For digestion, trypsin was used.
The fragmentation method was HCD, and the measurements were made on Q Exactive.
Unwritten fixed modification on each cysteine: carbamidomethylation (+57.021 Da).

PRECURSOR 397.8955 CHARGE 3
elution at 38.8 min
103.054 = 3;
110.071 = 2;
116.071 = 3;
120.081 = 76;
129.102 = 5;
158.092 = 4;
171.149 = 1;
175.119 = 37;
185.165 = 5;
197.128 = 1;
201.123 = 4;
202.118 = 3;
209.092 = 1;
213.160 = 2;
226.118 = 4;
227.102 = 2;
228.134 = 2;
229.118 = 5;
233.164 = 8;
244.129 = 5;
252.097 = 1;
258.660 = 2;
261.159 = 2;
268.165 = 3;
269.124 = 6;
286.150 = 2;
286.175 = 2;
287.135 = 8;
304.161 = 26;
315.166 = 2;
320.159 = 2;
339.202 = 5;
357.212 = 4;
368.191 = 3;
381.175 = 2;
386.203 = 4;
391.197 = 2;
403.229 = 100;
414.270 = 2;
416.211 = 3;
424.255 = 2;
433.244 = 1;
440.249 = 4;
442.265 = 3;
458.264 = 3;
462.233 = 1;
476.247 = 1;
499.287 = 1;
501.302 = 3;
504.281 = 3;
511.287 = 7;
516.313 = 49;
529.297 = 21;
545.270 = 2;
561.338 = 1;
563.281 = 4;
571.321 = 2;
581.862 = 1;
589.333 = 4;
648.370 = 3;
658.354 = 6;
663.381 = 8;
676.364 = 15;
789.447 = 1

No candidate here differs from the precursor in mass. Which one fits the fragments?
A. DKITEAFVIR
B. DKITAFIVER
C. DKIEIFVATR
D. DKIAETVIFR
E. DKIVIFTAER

Best fit: B

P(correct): 99%
Explained peaks:
120.081 imm(F)
158.092 y1-NH3
175.119 y1
185.165 int(IV-CO)
201.123 int(VE-CO)
202.118 y3^2
213.160 int(IV)
226.118 b2-H2O
227.102 b2-NH3
229.118 int(VE)
233.164 int(FI-CO)
244.129 b2
258.660 y4^2
261.159 int(FI)
268.165 int(ITA-H2O)
286.150 y2-H2O
286.175 int(ITA)
287.135 y2-NH3
304.161 y2
320.159 int(TAF)
339.202 b3-H2O
357.212 b3
386.203 y3-NH3
403.229 y3
414.270 int(KITA)
433.244 int(ITAF)
440.249 b4-H2O
458.264 b4
499.287 y4-NH3
501.302 a5
511.287 b5-H2O
516.313 y4
529.297 b5
648.370 a6
658.354 b6-H2O
663.381 y5
676.364 b6
789.447 b7